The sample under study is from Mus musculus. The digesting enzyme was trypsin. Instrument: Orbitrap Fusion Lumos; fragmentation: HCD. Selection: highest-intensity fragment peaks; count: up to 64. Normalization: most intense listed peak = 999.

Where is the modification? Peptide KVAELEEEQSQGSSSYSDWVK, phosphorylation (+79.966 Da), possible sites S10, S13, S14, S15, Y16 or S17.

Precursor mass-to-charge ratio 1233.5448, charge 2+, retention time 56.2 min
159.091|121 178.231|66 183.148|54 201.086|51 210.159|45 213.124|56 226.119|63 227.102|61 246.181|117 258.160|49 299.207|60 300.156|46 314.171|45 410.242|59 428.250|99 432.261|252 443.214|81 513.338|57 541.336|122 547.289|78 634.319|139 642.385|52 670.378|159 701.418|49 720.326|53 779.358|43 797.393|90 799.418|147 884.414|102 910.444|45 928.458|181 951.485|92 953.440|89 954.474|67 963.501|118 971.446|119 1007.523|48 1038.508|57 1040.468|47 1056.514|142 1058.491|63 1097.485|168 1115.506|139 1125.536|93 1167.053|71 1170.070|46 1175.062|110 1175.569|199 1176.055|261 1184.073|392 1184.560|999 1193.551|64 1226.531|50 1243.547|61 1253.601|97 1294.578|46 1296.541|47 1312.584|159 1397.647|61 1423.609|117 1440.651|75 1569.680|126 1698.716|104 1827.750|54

S10 is the modified position, so the peptide reads KVAELEEEQS[Phospho]QGSSSYSDWVK. Take y9 at 1058.491, y10 at 1115.506 and y11 at 1243.547: this evidence fits S10 and not S13. ion(s): y8 at 971.446, y9 at 1058.491 and y10 at 1115.506 | fits: S10 | does not fit: S14. y7 at 884.414, y8 at 971.446 and y10 at 1115.506 will fit S10 but will not fit S15.

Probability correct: 98%
Assigned peaks:
159.091 → immonium W
201.086 → internal AE
210.159 → b2-18
246.181 → y2
299.207 → b3
300.156 → internal VAE
314.171 → internal AEL
410.242 → b4-18
428.250 → b4
432.261 → y3
443.214 → internal AELE
513.338 → a5
541.336 → b5
547.289 → y4
634.319 → y5
642.385 → a6
670.378 → b6
797.393 → y6
799.418 → b7
884.414 → y7
910.444 → b8-18
928.458 → b8
953.440 → y8-18
971.446 → y8
1038.508 → b9-18
1040.468 → y9-18
1056.514 → b9
1058.491 → y9
1097.485 → y10-18
1115.506 → y10
1125.536 → b10-98
1184.560 → parent-98^2
1226.531 → y11-17
1243.547 → y11
1253.601 → b11-98
1312.584 → y12-98
1397.647 → b13-98
1440.651 → y13-98
1569.680 → y14-98
1698.716 → y15-98
1827.750 → y16-98